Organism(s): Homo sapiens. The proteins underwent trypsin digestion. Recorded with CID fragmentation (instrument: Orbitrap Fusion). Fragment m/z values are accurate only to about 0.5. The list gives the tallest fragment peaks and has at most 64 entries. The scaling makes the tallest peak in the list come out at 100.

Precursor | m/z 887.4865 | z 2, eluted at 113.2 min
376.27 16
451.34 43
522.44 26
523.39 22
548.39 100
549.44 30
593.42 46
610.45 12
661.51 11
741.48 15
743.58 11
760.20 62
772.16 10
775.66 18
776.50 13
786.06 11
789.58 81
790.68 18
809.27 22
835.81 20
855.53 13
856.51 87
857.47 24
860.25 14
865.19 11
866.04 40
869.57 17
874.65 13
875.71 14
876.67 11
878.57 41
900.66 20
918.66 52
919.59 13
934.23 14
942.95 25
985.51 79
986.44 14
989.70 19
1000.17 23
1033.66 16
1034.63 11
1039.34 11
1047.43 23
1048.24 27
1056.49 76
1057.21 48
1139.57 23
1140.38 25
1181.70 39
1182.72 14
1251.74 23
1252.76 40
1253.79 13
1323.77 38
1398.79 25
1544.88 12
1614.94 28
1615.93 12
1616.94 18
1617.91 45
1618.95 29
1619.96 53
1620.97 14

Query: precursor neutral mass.
Computed: 1772.958 Da. Method: (m/z − 1.00728) × 2.

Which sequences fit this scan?
[TMTpro]-AFSMDEPVAAK[TMTpro]
Reliability: almost certain

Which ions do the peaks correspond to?
376.27  b1
451.34  y1
522.44  y2
523.39  b2
593.42  y3
610.45  b3
741.48  b4
789.58  y5
790.68  y5 iso1
856.51  b5
857.47  b5 iso1
878.57  precursor-H2O^2+
900.66  y6-H2O
918.66  y6
919.59  y6 iso1
985.51  b6
986.44  b6 iso1
1033.66  y7
1034.63  y7 iso1
1181.70  b8
1182.72  b8 iso1
1251.74  y9
1252.76  b9
1253.79  b9 iso1
1323.77  b10
1398.79  y10

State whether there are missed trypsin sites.
There are none.

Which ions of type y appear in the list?
y1, y2, y3, y5, y6, y7, y9 and y10.

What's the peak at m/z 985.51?
The ion at m/z 985.51 is b6, corresponding to the first 6 residues (AFSMDE), charge 1+.

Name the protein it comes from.
G-protein coupled receptor family C group 5 member C (GPRC5C, Q9NQ84), residues 342 to 352.